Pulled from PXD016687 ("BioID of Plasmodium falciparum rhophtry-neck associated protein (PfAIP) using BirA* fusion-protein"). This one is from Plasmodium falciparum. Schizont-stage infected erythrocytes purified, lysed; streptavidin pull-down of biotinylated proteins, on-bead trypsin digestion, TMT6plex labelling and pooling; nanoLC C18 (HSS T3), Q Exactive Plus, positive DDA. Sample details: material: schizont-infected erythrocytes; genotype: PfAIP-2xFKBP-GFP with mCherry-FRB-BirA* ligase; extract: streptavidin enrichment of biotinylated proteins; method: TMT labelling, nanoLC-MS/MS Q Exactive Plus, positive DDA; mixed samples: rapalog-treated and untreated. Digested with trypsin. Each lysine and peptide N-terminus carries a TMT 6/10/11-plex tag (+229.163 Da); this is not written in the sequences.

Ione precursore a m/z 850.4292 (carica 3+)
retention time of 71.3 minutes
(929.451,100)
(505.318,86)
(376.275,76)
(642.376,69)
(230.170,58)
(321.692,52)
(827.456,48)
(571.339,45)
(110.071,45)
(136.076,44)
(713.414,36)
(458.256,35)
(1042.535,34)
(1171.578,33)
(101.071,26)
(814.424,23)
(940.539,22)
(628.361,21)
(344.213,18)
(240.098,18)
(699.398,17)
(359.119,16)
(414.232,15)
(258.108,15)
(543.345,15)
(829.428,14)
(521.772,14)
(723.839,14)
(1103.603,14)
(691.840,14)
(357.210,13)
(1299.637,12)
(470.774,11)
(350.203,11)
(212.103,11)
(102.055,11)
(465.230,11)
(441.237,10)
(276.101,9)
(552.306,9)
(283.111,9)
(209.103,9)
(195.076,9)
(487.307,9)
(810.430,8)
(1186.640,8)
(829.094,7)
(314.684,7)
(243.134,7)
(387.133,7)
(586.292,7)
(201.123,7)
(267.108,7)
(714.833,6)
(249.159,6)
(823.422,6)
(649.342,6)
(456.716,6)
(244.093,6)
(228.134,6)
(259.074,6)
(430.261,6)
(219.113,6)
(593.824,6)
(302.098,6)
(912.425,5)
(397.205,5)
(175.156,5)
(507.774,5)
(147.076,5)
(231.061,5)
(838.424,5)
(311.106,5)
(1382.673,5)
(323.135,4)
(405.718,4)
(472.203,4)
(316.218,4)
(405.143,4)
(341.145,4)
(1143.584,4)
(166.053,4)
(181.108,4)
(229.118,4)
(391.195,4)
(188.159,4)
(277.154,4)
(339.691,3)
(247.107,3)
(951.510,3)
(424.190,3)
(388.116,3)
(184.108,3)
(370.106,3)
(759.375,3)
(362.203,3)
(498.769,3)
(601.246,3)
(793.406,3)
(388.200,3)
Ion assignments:
376.275 y1
505.318 y2
642.376 y3
321.692 y3^2
713.414 y4
357.210 y4^2
827.456 y5
414.232 y5^2
940.539 y6
470.774 y6^2
1103.603 y7
552.306 y7^2
344.213 b1
458.256 b2
571.339 b3
628.361 b4
699.398 b5
814.424 b6
929.451 b7
1042.535 b8
1171.578 b9
1299.637 b10
487.307 y2-H2O
810.430 y5-NH3
405.718 y5-NH3^2
1186.640 y8-CH4SO
912.425 b7-NH3
1382.673 b11-CH4SO
316.218 a1
430.261 a2
543.345 a3
1143.584 a9
829.094 p-CH4SO^3
181.108 int AH-CO
201.123 int DI-CO
209.103 int AH
228.134 int NI
229.118 int DI
231.061 int DD
240.098 int EQ-H2O
243.134 int IE
244.093 int GAD
249.159 int YL-CO
258.108 int EQ
267.108 int HE
276.101 int QM(+15.99)
277.154 int YL
283.111 int M(+15.99)Y-CO
302.098 int ADD
311.106 int M(+15.99)Y
359.119 int GADD
387.133 int EQM(+15.99)-H2O
391.195 int YLN
405.143 int EQM(+15.99)
424.190 int M(+15.99)YL
101.071 immonium Q
102.055 immonium E
110.071 immonium H
136.076 immonium Y
230.170 whole tag
829.428 p-CH4SO^3 M+1
ID: NNIGADDIEQM(+15.99)YLNAHEK
Conf.: very high
Modified residues: oxidation on M11
Elemental formula: C103[13C]8H175N27[15N]2O37S
Mass error: +0.9 ppm
Bonds covered: 17 of 17
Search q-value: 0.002
Organism: Plasmodium falciparum
Observed mass: 2548.266 Da